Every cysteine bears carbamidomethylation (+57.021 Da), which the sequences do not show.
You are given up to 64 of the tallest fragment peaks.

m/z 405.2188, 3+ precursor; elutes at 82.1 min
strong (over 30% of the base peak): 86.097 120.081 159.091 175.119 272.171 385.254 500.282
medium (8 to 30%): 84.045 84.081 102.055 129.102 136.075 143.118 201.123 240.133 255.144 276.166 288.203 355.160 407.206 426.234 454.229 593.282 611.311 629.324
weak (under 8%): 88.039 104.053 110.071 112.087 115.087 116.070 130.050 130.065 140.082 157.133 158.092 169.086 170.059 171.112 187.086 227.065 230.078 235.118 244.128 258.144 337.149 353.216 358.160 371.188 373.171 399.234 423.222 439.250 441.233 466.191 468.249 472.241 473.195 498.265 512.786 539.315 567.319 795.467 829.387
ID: EKDVLEDIPR (very strong)
Elemental formula: C52H88N14O19; Explained intensity: 59%; Bonds covered: 8 of 9; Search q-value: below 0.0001; From protein: Microtubule-associated protein 2 (Map2, P20357); Position in protein: 292-301; Taxon: Mus musculus; Precursor neutral mass: 1212.635 Da
Assignments: imm E-H2O = 84.045, imm K-NH3 = 84.081, imm L/I = 86.097, imm D = 88.039, a1 = 102.055, imm R-NH3 = 112.087, y1-NH3 = 158.092, y1 = 175.119, b2-H2O = 240.133, int KD = 244.128, y2-NH3 = 255.144, b2 = 258.144, y2 = 272.171, b3-H2O = 355.160, int LED = 358.160, b3 = 373.171, y3 = 385.254, b4-H2O = 454.229, b4 = 472.241, y4 = 500.282, y5-H2O = 611.311, y5 = 629.324, b7 = 829.387

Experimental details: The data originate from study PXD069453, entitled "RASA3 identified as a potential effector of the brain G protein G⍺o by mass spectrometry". Source species: Mus musculus. Conditions of this sample: material: whole brain lysate immunoprecipitate; treatment: anti-Gαo IP, GTPγS; dose: 100 µM nucleotide; extract: gel plug in-gel tryptic digest. The peptides result from digestion with trypsin. For these measurements the instrument was Q Exactive Plus.